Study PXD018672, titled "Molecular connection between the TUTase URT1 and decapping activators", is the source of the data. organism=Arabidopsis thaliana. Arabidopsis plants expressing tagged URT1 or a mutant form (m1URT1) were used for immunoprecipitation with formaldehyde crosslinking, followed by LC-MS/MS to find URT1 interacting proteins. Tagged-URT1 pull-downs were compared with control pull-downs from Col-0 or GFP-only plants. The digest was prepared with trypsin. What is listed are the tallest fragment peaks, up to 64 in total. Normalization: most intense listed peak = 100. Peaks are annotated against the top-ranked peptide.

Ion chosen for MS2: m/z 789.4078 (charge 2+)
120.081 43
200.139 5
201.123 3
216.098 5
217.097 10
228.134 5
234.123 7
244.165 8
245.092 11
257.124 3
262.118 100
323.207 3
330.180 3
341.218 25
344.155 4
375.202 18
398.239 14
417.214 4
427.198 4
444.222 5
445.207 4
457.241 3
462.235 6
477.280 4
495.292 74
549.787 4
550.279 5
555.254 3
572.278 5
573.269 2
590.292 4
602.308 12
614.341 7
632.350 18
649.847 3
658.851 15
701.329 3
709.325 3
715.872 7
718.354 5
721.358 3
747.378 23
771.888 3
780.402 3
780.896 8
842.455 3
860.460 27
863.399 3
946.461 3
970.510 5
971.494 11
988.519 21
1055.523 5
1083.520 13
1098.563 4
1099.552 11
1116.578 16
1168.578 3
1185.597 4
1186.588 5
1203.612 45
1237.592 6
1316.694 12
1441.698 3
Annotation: 244.165: y2 +PK, 341.218: y3 +P, 398.239: y4 +G, 495.292: y5 +P, 632.350: y6 +H, 747.378: y7 +D, 860.460: y8 +I, 988.519: y9 +Q, 1116.578: y10 +Q, 1203.612: y11 +S, 602.308: y11(2+), 1316.694: y12 +L, 658.851: y12(2+), 715.872: y13(2+) +N, 262.118: b2 +FN, 375.202: b3 +L, 462.235: b4 +S, 590.292: b5 +Q, 718.354: b6 +Q, 946.461: b8 +ID, 1083.520: b9 +H, 1237.592: b11 +PG, 323.207: y3-H2O, 842.455: y8-H2O, 970.510: y9-H2O, 971.494: y9-NH3, 1098.563: y10-H2O, 1099.552: y10-NH3, 549.787: y10-H2O(2+), 550.279: y10-NH3(2+), 1185.597: y11-H2O, 1186.588: y11-NH3, 649.847: y12-H2O(2+), 245.092: b2-NH3, 444.222: b4-H2O, 445.207: b4-NH3, 572.278: b5-H2O, 573.269: b5-NH3, 701.329: b6-NH3, 234.123: a2, 1055.523: a9, 780.402: precursor-H2O(2+), 780.896: precursor-NH3(2+), 200.139: internal-NL-CO, 201.123: internal-LS, 216.098: internal-SQ, 228.134: internal-NL, 257.124: internal-QQ, 344.155: internal-SQQ, 457.241: internal-LSQQ, 120.081: imm(F)
Proposed peptide: FNLSQQIDHPGPPK, probability 99%
Calculated mass: 1576.7998 Da; Precursor error: +0.8 ppm; Matched intensity: 92%; Cleavages seen: 12 of 13; Order not fixed by the main ion series: P13-K14